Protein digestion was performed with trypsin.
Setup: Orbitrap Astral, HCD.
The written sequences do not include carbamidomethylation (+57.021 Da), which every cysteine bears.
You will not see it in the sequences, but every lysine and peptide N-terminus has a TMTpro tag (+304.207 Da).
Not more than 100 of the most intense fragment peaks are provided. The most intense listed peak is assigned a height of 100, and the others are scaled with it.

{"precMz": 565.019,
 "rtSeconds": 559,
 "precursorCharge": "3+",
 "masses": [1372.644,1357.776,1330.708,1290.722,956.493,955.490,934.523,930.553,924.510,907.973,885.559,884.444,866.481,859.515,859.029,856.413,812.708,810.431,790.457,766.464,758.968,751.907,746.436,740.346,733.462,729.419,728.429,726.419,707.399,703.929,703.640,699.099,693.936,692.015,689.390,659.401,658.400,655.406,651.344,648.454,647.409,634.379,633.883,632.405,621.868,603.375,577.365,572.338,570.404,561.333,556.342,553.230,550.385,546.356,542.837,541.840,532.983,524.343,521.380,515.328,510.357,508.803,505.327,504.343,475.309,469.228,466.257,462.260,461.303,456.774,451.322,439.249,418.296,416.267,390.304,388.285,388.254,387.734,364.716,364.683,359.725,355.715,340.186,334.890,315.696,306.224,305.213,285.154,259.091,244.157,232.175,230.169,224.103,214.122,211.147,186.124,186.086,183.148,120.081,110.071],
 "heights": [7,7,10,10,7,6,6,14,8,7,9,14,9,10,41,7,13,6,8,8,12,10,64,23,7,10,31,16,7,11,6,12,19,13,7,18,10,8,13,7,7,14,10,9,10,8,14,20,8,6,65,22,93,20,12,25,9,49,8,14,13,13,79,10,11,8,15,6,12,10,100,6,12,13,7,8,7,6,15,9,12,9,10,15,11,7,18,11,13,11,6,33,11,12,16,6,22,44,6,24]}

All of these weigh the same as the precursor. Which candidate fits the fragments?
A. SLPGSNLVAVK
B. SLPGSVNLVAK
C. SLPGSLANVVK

C = SLPGSLANVVK. Match counts for b and y ions: 5 for A, 4 for B and 7 for C.

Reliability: secure
Identified fragments: {"internal ANV": 285.154, "tag ion": 305.213, "y1": 451.322, "b2": 505.327, "y2": 550.385, "b4": 659.401, "b5-18": 728.429, "b5": 746.436, "b6": 859.515, "b7": 930.553}